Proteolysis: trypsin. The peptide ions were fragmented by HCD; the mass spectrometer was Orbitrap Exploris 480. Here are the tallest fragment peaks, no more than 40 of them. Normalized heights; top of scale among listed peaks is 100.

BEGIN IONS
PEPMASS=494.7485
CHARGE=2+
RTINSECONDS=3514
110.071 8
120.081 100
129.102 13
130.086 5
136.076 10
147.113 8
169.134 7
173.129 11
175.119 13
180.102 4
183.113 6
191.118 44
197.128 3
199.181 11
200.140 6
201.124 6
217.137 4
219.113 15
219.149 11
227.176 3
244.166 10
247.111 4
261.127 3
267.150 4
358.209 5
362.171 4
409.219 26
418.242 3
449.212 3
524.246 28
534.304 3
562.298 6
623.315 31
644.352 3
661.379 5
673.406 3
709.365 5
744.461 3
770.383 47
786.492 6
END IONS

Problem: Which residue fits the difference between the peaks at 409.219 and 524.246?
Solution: It works out to 115.027, which fits aspartate (D) (residue mass 115.027).

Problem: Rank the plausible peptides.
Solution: AFFVDYAR [99%]

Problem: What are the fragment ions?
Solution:
  120.08 imm(F)
  136.08 imm(Y)
  175.12 y1
  191.12 a2
  219.11 b2
  362.17 internal FVD
  409.22 y3
  524.25 y4
  623.32 y5
  770.38 y6

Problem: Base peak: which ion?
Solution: That peak, m/z 120.081, is imm(F): the immonium ion of phenylalanine.

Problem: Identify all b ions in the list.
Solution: b2.

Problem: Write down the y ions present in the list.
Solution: y1, y3, y4, y5 and y6.